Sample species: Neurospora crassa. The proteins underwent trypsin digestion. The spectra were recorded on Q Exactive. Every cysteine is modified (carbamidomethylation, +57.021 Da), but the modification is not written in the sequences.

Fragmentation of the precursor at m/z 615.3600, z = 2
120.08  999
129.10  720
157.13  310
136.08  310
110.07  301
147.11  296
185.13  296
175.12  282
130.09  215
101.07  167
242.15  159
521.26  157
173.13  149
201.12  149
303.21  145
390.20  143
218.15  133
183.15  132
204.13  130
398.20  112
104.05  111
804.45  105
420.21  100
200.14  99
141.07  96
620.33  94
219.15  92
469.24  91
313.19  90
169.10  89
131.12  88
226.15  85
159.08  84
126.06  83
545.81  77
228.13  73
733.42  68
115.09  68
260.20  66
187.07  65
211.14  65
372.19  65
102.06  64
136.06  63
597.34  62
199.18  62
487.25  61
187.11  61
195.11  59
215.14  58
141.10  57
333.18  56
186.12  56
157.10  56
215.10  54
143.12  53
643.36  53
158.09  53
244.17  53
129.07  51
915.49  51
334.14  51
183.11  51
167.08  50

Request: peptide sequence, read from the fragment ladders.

The precursor appears at m/z 615.3600 with charge 2+; its neutral mass is 1228.705 Da.

With water plus a proton (19.018) as the starting point, the y ladder from the C-terminus reads:
y1 147.11: +128.09 = K
y2 204.13: +57.02 = G
y3 333.18: +129.05 = E
y4 420.21: +87.03 = S
y5 521.26: +101.05 = T
y6 620.33: +99.07 = V
y7 733.42: +113.09 = L/I
y8 804.45: +71.03 = A
Remainder from the last y ion to MH+: 425.26 = a stretch of undetermined residues

What the steps support is [gap 425.26]ALVTSEGK; they leave the rest open. Each L may be isoleucine.

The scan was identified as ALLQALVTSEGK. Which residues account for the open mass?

- ALLQ: calculated 425.264, observed 425.26
Whole peptide: calculated 1228.703 Da, measured 1228.705.

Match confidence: 99%
Peaks accounted for: 101.07: imm Q, 102.06: imm E, 129.10: y1-H2O, 130.09: y1-NH3, 147.11: y1, 157.13: a2, 185.13: b2, 186.12: y2-H2O, 187.11: y2-NH3, 204.13: y2, 313.19: internal LQA, 333.18: y3, 420.21: y4, 521.26: y5, 620.33: y6, 733.42: y7, 804.45: y8, 915.49: y9-NH3